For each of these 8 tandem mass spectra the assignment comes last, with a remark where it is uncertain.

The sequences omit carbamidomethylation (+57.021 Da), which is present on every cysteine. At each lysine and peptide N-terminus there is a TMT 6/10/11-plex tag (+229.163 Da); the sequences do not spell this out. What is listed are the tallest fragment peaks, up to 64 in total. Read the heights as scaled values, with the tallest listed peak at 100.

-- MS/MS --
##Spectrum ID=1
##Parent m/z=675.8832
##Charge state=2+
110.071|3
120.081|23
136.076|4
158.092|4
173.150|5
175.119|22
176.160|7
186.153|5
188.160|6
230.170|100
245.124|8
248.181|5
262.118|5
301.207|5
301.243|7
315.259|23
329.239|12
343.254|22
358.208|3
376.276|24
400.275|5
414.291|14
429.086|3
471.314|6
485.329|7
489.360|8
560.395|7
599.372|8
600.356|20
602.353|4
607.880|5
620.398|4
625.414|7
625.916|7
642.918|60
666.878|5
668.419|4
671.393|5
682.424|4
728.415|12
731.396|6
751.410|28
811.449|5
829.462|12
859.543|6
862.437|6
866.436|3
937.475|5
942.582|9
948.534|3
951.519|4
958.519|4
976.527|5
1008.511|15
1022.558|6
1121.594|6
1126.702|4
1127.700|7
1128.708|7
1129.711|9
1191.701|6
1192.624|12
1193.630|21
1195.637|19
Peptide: LAADAGTFLSR
Estimated confidence: 99%
PTMs: only the fixed ones | Bonds covered: 9 of 10 | Species: Rattus norvegicus
Peaks accounted for: 120.081 is F immonium | 158.092 is y1-NH3 | 175.119 is y1 | 230.170 is tag ion | 245.124 is y2-NH3 | 315.259 is a1 | 343.254 is b1 | 358.208 is y3-NH3 | 414.291 is b2 | 485.329 is b3 | 600.356 is b4 | 666.878 is precursor-H2O 2+ | 671.393 is b5 | 728.415 is b6 | 751.410 is y7 | 811.449 is b7-H2O | 829.462 is b7 | 866.436 is y8 | 937.475 is y9 | 948.534 is a8 | 958.519 is b8-H2O | 976.527 is b8 | 1008.511 is y10

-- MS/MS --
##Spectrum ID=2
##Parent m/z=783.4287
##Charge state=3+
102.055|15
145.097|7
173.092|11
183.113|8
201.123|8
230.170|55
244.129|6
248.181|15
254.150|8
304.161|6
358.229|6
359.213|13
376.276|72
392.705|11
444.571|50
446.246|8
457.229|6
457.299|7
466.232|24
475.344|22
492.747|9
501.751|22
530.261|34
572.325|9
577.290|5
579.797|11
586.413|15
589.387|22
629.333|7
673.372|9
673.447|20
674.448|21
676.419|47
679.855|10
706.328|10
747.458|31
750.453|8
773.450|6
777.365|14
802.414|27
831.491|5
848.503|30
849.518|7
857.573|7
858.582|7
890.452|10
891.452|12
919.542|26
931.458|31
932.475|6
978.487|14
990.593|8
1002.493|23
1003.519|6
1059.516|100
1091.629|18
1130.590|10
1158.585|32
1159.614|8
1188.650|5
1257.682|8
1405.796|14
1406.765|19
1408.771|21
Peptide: QVDTEEAGVVTAATASNVK
Estimated confidence: 99%
PTMs: only the fixed ones | Bonds covered: 17 of 18 | Species: Rattus norvegicus
Peaks accounted for: 102.055 is E immonium | 145.097 is TA-CO internal | 173.092 is TA internal | 183.113 is VT-H2O internal | 201.123 is VT internal | 230.170 is tag ion | 244.129 is TAA internal | 358.229 is b1 | 376.276 is y1 | 457.299 is b2 | 475.344 is y2 | 572.325 is b3 | 589.387 is y3 | 673.372 is b4 | 676.419 is y4 | 747.458 is y5 | 802.414 is b5 | 848.503 is y6 | 919.542 is y7 | 931.458 is b6 | 1002.493 is b7 | 1059.516 is b8 | 1091.629 is y9 | 1130.590 is a9 | 1158.585 is b9

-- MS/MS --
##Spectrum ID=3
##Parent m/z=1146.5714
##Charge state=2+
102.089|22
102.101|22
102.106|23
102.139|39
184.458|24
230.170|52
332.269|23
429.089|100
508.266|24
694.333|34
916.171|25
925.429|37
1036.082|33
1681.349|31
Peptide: YDADSSGFISAAELSNFLR
Estimated confidence: 60%
Peaks accounted for: 230.170 is tag ion | 508.266 is b2 | 694.333 is b4 | 925.429 is b7

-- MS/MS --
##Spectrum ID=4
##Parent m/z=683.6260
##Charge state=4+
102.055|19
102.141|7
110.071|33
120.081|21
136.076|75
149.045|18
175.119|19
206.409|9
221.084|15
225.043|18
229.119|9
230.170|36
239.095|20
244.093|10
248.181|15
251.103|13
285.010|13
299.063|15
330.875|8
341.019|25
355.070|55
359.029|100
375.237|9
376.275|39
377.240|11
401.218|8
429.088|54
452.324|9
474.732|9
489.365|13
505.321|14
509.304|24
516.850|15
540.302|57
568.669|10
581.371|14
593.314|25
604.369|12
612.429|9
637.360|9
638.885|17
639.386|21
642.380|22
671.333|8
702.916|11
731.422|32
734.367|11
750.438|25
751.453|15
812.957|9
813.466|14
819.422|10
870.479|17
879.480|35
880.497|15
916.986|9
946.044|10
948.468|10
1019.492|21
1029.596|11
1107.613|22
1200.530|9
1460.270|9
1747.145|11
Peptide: FYPLEIDYGQDEEAVKK
Estimated confidence: 99%
PTMs: only the fixed ones | Bonds covered: 14 of 16 | Species: Rattus norvegicus
Peaks accounted for: 102.055 is E immonium | 120.081 is F immonium | 136.076 is Y immonium | 230.170 is tag ion | 376.275 is y1 | 377.240 is b1 | 452.324 is y4 2+ | 516.850 is y5 2+ | 540.302 is b2 | 581.371 is y6 2+ | 637.360 is b3 | 638.885 is y7 2+ | 639.386 is y7 2+ 13C | 702.916 is y8 2+ | 731.422 is y9 2+ | 750.438 is b4 | 812.957 is y10 2+ | 813.466 is y10 2+ 13C | 870.479 is y11 2+ | 879.480 is b5 | 1107.613 is b7

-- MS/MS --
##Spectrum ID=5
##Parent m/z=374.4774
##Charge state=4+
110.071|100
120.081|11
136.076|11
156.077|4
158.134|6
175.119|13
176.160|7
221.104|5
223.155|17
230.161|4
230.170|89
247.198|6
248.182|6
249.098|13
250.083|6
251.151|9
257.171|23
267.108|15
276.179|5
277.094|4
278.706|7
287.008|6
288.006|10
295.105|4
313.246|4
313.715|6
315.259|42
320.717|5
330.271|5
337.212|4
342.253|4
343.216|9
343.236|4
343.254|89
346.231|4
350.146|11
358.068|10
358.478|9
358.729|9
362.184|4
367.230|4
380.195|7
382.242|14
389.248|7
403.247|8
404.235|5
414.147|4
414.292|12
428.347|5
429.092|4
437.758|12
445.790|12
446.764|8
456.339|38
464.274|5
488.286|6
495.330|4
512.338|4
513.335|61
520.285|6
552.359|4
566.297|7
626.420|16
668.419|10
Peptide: ILM[Oxidation]EHIHK
Estimated confidence: 99%
PTMs: oxidation on M3 | Bonds covered: 6 of 7
Peaks accounted for: 110.071 is H immonium | 223.155 is HI-CO internal | 230.170 is tag ion | 249.098 is EH-H2O internal | 251.151 is HI internal | 257.171 is y2 2+ | 267.108 is EH internal | 313.715 is y3 2+ | 315.259 is a1 | 343.254 is b1 | 358.478 is precursor-CH4SO 4+ | 358.729 is precursor-CH4SO 4+ 13C | 362.184 is EHI-H2O internal | 380.195 is EHI internal | 382.242 is y4 2+ | 414.147 is M[Oxidation]EH internal | 428.347 is a2 | 437.758 is y5-H2O 2+ | 446.764 is y5 2+ | 456.339 is b2 | 488.286 is y6-CH4SO 2+ | 513.335 is y2 | 520.285 is y6 2+ | 626.420 is y3 | 668.419 is b4-CH4SO

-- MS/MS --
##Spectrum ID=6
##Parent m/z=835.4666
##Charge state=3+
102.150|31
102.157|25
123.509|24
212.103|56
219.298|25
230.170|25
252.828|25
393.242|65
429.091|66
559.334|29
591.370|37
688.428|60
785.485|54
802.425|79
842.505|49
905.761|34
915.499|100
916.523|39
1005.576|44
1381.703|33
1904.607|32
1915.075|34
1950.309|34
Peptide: SLEGADLPNLLFYGPPGTGK
Estimated confidence: 90%
PTMs: only the fixed ones | Bonds covered: 8 of 19 | Species: Rattus norvegicus
Peaks accounted for: 393.242 is y6 2+ | 559.334 is b3 | 591.370 is y4 | 688.428 is y5 | 785.485 is y6 | 802.425 is b6 | 842.505 is y7 | 915.499 is b7 | 1005.576 is y8

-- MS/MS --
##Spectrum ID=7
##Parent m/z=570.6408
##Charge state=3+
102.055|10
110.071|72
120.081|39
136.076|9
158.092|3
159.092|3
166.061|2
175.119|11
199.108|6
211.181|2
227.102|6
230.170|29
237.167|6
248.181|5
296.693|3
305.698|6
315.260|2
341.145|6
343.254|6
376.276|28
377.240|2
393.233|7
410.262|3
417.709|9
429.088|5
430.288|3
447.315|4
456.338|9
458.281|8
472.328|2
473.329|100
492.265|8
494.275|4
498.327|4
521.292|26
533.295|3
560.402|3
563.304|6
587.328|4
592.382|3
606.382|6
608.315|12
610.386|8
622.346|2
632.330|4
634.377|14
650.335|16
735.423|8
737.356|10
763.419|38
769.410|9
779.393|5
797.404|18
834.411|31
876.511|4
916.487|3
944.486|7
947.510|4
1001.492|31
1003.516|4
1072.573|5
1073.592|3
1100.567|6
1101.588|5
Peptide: YQLEIPENFATR
Estimated confidence: 99%
PTMs: only the fixed ones | Bonds covered: 9 of 11 | Species: Rattus norvegicus
Peaks accounted for: 102.055 is E immonium | 120.081 is F immonium | 136.076 is Y immonium | 158.092 is y1-NH3 | 175.119 is y1 | 230.170 is tag ion | 341.145 is PEN internal | 393.233 is b1 | 417.709 is y7 2+ | 494.275 is y4 | 521.292 is b2 | 606.382 is a3 | 608.315 is y5 | 634.377 is b3 | 650.335 is y11-H2O 2+ | 735.423 is a4 | 737.356 is y6 | 763.419 is b4 | 834.411 is y7 | 876.511 is b5

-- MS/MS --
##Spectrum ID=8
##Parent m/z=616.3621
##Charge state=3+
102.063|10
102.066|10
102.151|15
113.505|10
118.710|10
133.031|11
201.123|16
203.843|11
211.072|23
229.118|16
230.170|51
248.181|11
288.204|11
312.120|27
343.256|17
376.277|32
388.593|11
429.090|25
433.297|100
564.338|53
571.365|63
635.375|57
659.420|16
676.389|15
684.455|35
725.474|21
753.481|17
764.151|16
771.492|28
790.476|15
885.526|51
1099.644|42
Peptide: ILDISNVDLAMGK
Estimated confidence: 99%
PTMs: only the fixed ones | Bonds covered: 9 of 12 | Species: Rattus norvegicus
Peaks accounted for: 201.123 is IS internal | 229.118 is LD internal | 230.170 is tag ion | 343.256 is b1 | 376.277 is y1 | 433.297 is y2 | 564.338 is y3 | 571.365 is b3 | 635.375 is y4 | 684.455 is b4 | 753.481 is b5-H2O | 771.492 is b5 | 885.526 is b6

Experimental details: The sample was obtained from Rattus norvegicus. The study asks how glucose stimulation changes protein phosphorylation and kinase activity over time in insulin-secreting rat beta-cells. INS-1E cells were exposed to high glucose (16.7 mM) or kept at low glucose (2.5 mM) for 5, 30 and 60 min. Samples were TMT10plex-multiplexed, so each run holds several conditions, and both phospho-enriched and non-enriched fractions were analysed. Proteins were subjected to digestion with trypsin. Acquisition instrument: LTQ Orbitrap Elite.